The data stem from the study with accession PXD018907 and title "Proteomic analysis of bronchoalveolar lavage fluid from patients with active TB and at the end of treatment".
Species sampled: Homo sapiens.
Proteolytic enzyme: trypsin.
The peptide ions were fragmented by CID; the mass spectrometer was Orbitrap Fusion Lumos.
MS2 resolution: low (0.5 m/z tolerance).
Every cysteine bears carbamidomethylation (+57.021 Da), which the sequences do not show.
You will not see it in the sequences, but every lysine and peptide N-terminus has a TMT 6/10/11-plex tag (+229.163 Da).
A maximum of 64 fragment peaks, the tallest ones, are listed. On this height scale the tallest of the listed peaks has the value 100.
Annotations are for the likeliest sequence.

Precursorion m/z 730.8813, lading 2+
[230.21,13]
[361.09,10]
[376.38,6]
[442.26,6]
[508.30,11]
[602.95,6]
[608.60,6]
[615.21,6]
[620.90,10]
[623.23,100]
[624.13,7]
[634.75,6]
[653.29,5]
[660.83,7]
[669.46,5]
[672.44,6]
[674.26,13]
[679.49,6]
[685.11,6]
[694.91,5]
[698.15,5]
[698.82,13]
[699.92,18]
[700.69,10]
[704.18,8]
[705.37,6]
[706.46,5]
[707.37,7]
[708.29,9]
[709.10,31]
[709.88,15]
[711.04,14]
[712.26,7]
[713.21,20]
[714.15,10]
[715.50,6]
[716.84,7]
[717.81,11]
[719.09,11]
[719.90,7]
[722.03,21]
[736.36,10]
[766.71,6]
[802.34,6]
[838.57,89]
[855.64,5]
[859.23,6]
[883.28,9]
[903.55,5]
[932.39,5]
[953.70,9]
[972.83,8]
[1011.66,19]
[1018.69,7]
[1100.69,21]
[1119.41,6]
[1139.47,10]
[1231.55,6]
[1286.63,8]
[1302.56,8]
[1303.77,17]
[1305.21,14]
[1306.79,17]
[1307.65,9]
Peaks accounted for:
* 838.57 = y6+
* 953.70 = y7+
* 1100.69 = y8+
* 361.09 = b1+
* 508.30 = b2+
* 623.23 = b3+
* 736.36 = b4+
* 883.28 = b5+
* 1011.66 = b6+
* 1139.47 = b7+
* 1286.63 = b8+
* 707.37 = y5-H2O+
* 708.29 = y5-NH3+ or a4+
* 722.03 = prec-H2O++
* 624.13 = b3+ isotope
Candidate peptides: {"MFDLFQQFR": "99%"}
Modifications: only the fixed ones
Elemental formula: C66[13C]4H102N15[15N]O16S
Theoretical neutral mass: 1459.7485 Da
Error: -0.3 ppm
Explained intensity: 44%
Specificity: one end was not made by the enzyme